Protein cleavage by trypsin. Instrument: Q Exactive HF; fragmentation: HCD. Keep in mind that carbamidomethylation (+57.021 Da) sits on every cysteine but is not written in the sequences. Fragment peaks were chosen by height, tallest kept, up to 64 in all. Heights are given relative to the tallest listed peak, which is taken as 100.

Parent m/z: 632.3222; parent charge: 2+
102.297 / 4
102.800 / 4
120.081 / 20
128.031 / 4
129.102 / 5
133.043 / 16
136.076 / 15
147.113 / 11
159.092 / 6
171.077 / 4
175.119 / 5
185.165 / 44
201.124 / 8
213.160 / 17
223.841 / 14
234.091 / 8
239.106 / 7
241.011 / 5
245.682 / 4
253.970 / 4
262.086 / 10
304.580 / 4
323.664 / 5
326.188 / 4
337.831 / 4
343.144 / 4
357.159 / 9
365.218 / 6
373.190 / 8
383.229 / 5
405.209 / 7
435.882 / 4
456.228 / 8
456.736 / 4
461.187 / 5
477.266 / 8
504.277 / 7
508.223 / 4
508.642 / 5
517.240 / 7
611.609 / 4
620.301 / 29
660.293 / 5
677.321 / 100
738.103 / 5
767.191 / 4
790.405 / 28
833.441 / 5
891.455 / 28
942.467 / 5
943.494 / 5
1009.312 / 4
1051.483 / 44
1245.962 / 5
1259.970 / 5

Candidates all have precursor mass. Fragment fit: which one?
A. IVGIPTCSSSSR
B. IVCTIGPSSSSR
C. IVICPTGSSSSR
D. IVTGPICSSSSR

B

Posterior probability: 0.99
Fragment annotation: [(133.043, "immonium C(cam)"), (175.119, "y1"), (185.165, "a2"), (213.160, "b2"), (234.091, "int. CT-CO"), (262.086, "int. CT"), (373.190, "b3"), (456.228, "b4-H2O"), (517.240, "y10-H2O^2"), (620.301, "y6"), (660.293, "y7-NH3"), (677.321, "y7"), (790.405, "y8"), (891.455, "y9"), (1051.483, "y10")]